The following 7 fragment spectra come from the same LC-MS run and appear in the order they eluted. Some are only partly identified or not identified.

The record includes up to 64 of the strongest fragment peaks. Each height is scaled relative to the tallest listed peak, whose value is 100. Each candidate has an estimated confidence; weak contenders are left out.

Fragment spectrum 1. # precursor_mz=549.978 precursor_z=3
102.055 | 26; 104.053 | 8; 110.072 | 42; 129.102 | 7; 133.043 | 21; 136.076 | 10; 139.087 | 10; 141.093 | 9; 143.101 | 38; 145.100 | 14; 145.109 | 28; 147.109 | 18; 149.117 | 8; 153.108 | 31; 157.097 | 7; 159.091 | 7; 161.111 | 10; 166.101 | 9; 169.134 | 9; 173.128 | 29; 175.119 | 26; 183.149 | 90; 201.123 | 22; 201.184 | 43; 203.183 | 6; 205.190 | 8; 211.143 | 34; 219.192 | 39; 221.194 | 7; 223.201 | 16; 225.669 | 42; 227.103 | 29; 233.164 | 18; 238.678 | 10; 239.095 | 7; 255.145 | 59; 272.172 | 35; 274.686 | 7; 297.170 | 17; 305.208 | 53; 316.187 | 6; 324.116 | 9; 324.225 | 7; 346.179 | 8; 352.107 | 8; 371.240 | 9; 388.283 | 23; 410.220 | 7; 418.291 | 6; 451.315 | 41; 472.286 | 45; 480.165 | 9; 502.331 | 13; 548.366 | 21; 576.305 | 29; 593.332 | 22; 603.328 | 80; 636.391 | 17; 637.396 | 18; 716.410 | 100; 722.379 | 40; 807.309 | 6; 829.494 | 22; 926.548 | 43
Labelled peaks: 175.12 is y1 | 272.17 is y2 | 371.24 is y3 | 472.29 is y4 | 603.33 is y5 | 716.41 is y6 | 829.49 is y7 | 926.55 is y8 | 593.33 is b2 | 297.17 is b2++ | 722.38 is b3 | 410.22 is b4++ | 255.15 is y2-NH3 | 576.31 is b2-NH3 | 324.23 is internal PII | 346.18 is internal IMT | 102.06 is immonium E | 104.05 is immonium M | 133.04 is immonium C(cam)
Interpretation: K(+304.21)C(+57.02)EPIIMTVPR (confidence 0.90); or (+304.21)-KC(+57.02)EPIIMTVPR (confidence 0.05)
Elemental formula: C65[13C]7H126N19[15N]O19S2 | Backbone bonds with an ion: 9 of 10 | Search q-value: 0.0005 | Order not shown by the fragments: K1-C2

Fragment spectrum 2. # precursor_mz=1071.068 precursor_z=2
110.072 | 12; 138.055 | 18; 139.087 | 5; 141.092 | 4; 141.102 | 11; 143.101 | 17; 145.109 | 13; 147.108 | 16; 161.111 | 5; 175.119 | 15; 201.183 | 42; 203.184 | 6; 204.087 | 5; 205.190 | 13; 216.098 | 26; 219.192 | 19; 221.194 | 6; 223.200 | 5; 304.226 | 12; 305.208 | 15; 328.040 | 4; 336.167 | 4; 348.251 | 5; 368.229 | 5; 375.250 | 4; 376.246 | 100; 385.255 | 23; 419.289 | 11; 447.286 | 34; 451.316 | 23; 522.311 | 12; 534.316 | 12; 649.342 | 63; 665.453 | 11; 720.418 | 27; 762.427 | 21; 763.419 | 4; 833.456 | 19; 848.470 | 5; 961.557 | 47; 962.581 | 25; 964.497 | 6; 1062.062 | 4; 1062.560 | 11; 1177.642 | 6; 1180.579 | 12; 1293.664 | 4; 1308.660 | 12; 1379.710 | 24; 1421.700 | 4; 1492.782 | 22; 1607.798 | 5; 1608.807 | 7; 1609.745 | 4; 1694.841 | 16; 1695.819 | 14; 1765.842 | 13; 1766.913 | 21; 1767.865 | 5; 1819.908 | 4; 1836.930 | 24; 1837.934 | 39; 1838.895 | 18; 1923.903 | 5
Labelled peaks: 175.12 is y1 | 385.26 is y3 | 522.31 is y4 | 720.42 is y6 | 376.25 is b1 | 447.29 is b2 | 534.32 is b3 | 649.34 is b4 | 762.43 is b5 | 833.46 is b6 | 964.50 is b7 | 368.23 is y3-NH3 | 348.25 is a1 | 419.29 is a2 | 1062.06 is precursor-NH3++ | 336.17 is internal PTH | 110.07 is immonium H | 1062.56 is precursor-NH3++ M+1
Interpretation: (+304.21)-AASDIAMTELP(+15.99)PTHPIR via the M+1 peak (confidence 0.75); or (+304.21)-AASDIAM(+15.99)TELPPTHPIR via the M+1 peak (confidence 0.15); or (+304.21)-AASDIAMTELPP(+15.99)THPIR via the M+1 peak (confidence 0.10)

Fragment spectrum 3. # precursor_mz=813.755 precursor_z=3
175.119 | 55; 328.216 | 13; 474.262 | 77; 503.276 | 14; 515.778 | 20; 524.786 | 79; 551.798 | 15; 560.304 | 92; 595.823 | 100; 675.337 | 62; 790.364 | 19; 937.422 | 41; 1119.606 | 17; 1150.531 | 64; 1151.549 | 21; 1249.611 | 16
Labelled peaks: none made
Interpretation: no confident match

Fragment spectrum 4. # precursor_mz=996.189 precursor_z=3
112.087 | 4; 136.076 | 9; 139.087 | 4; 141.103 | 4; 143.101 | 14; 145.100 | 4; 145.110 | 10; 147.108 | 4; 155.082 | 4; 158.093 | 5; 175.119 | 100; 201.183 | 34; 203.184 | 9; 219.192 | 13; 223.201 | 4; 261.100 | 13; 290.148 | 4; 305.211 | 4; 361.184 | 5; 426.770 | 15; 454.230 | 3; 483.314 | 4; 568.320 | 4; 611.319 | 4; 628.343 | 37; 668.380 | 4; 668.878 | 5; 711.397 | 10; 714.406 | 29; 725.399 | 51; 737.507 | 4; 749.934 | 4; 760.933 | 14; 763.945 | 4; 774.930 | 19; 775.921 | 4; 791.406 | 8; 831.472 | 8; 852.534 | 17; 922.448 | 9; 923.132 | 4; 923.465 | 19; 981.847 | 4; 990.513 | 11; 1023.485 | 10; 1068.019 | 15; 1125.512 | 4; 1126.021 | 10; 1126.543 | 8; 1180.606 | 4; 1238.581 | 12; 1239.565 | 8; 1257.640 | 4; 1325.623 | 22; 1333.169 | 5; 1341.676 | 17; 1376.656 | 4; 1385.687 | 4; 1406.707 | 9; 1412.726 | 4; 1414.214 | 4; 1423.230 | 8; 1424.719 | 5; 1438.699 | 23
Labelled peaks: none made
Interpretation: not identified

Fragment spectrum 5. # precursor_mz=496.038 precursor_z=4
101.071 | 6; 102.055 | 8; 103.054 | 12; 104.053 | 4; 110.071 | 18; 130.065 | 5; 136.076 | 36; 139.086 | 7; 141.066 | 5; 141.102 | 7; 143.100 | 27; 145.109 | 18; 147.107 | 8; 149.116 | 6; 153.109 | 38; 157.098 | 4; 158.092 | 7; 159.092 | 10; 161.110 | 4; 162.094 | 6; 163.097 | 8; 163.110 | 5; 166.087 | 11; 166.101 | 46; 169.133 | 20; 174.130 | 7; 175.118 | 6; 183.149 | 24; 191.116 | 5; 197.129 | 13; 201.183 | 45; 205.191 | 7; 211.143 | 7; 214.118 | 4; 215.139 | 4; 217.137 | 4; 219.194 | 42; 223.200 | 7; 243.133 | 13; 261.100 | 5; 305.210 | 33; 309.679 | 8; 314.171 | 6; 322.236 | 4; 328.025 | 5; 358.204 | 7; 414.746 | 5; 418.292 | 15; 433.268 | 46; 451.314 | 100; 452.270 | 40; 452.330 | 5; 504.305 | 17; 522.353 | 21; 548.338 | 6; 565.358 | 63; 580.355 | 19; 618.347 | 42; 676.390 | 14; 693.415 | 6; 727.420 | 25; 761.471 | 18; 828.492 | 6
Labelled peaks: 451.31 is y1 | 522.35 is y2 | 693.42 is y4 | 433.27 is b1 | 504.31 is b2 | 618.35 is b3 | 676.39 is y4-NH3 | 314.17 is internal LEA | 101.07 is immonium Q | 102.06 is immonium E | 305.21 is intact tag
Interpretation: (+304.21)-QANPILEAFGNAK(+304.21) (confidence 0.65); or (+304.21)-QANPLLEAFGNAK(+304.21) (confidence 0.30)

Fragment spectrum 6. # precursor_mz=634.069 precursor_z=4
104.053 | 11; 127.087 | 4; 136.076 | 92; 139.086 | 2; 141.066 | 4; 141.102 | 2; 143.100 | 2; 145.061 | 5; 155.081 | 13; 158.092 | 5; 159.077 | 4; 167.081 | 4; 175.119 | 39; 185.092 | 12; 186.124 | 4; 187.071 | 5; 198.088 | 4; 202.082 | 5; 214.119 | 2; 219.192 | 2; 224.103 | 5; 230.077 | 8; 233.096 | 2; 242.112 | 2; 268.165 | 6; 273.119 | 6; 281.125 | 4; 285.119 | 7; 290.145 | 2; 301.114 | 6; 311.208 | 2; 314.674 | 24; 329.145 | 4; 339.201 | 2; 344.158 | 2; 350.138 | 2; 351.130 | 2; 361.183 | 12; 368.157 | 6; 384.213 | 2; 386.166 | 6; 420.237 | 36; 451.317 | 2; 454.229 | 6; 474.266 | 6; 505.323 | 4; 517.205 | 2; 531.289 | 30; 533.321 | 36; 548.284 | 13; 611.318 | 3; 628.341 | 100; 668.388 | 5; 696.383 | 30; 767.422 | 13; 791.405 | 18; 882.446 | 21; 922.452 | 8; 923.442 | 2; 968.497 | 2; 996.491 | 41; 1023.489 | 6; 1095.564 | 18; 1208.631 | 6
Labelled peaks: 175.12 is y1 | 290.15 is y2 | 361.18 is y3 | 474.27 is y4 | 531.29 is y5 | 628.34 is y6 | 314.67 is y6++ | 791.41 is y7 | 922.45 is y8 | 1023.49 is y9 | 420.24 is b1 | 533.32 is b2 | 696.38 is b3 | 767.42 is b4 | 882.45 is b5 | 996.49 is b6 | 1095.56 is b7 | 1208.63 is b8 | 158.09 is y1-NH3 | 273.12 is y2-NH3 | 344.16 is y3-NH3 | 611.32 is y6-NH3 | 505.32 is a2 | 668.39 is a3 | 968.50 is a6 | 127.09 is internal PG-CO | 141.07 is internal GT-H2O | 145.06 is internal SG | 155.08 is internal PG | 159.08 is internal GT | 186.12 is internal NV-CO | 187.07 is internal AN(+0.98) | 202.08 is internal SGG | 214.12 is internal NV | 230.08 is internal N(+0.98)N | 233.10 is internal TM | 268.17 is internal PGI | 301.11 is internal AN(+0.98)N | 329.15 is internal N(+0.98)NV | 339.20 is internal PGIA | 454.23 is internal PGIAD | 104.05 is immonium M | 136.08 is immonium Y
Interpretation: (+304.21)-DLYAN(+0.98)NVLSGGTTMYPGIADR (confidence 0.95)
Elemental formula: C103[13C]7H173N28[15N]O37S | Backbone bonds with an ion: 17 of 20 | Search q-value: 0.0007 | Order not shown by the fragments: S9-T12

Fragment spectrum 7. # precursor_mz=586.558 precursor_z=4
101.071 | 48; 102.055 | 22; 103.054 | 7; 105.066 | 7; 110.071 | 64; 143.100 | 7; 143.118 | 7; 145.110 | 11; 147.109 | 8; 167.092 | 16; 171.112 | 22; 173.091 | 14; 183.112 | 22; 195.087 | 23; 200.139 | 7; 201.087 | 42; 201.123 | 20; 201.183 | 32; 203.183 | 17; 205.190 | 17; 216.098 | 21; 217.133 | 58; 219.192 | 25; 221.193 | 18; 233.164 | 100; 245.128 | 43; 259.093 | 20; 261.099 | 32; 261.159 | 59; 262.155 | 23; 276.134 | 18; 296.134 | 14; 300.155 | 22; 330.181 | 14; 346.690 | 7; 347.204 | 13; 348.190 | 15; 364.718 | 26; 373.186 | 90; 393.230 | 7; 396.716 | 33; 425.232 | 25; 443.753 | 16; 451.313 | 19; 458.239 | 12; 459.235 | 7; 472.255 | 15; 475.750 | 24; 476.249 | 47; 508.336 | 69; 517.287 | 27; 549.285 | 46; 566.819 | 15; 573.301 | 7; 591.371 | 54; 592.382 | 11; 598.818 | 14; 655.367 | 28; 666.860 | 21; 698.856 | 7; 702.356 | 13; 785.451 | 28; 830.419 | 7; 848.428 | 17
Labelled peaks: 451.31 is y1 | 508.34 is y2 | 655.37 is y3 | 396.72 is y4++ | 425.23 is y5++ | 475.75 is y6++ | 549.29 is y7++ | 598.82 is y8++ | 698.86 is y10++ | 261.16 is b2 | 348.19 is b3 | 476.25 is b4 | 573.30 is b5 | 848.43 is b7 | 591.37 is y3-CH4SO | 364.72 is y4-CH4SO++ | 785.45 is y5-CH4SO | 393.23 is y5-CH4SO++ | 443.75 is y6-CH4SO++ | 517.29 is y7-CH4SO++ | 566.82 is y8-CH4SO++ | 666.86 is y10-CH4SO++ | 330.18 is b3-H2O | 458.24 is b4-H2O | 702.36 is b6-H2O | 830.42 is b7-H2O | 233.16 is a2 | 296.13 is internal TGH | 300.16 is internal VAE | 373.19 is internal QPF | 472.26 is internal PFQV | 101.07 is immonium Q | 102.06 is immonium E | 110.07 is immonium H
Interpretation: FLSQPFQVAEVFTGHM(+15.99)GK(+304.21) (confidence 0.95)
Elemental formula: C101[13C]7H163N26[15N]O29S | Backbone bonds with an ion: 14 of 17 | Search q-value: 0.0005 | Order not shown by the fragments: F1-L2, F6-Q7, A9-E10

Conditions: Digestion of the proteins employed trypsin. Spectra were acquired on Q Exactive.